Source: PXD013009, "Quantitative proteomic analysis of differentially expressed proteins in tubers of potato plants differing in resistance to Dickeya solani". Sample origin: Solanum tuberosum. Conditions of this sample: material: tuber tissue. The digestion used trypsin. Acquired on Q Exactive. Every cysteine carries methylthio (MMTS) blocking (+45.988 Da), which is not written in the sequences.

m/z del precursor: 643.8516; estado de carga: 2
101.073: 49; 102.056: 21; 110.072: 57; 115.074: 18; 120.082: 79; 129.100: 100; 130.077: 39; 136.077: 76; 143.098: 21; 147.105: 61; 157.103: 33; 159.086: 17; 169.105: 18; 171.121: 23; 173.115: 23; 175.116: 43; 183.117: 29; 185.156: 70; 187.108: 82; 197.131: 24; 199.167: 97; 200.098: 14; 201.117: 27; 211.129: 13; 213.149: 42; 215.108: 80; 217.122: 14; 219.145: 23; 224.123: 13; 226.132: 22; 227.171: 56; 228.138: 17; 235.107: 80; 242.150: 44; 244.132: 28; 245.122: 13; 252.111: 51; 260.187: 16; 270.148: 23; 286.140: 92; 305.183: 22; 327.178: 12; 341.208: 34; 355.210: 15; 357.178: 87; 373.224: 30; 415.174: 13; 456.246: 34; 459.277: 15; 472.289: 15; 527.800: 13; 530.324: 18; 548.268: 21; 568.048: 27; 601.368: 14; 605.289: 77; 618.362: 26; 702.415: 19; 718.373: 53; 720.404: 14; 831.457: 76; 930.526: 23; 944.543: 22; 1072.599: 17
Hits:
- DVAAVILGGGEGTK (confidence 0.99)
Modifications: none
Formula: C55H95N15O20
Precursor error: +0.7 ppm
Bond coverage: 8 of 13
Measured neutral mass: 1285.689 Da
Residues whose order the peaks leave open: D1-V2, G9-E11, G12-K14
Fragment matches: 286.140 [b3]; 357.178 [b4]; 187.108 [a2]; 605.289 [y7]; 831.457 [y9]; 718.373 [y8]; 242.150 [internal-VAA]; 456.246 [b5]; 930.526 [y10]; 305.183 [y3]; 102.056 [imm(E)]; 548.268 [y6]; 1072.599 [y12]; 527.800 [y12-H2O++]